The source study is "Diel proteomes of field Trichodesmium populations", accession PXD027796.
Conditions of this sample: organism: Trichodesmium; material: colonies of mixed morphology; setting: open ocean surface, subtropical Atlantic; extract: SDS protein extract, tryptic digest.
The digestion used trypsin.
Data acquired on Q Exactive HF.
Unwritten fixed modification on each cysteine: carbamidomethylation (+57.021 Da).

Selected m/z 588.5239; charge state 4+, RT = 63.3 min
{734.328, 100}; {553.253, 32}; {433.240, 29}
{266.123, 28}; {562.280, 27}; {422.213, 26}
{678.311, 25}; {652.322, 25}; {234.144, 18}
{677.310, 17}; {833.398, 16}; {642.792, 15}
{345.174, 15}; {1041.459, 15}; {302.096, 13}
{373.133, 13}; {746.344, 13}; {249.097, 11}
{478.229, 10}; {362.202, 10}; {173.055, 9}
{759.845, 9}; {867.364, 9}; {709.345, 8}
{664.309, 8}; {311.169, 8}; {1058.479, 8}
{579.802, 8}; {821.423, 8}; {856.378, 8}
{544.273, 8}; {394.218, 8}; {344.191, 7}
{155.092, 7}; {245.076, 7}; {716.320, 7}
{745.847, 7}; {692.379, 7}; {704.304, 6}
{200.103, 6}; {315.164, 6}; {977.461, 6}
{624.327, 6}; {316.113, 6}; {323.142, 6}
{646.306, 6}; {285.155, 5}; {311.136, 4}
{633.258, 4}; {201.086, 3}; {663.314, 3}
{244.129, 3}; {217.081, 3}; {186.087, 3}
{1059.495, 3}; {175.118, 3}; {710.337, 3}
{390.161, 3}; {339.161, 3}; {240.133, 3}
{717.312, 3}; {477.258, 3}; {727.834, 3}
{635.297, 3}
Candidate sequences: none found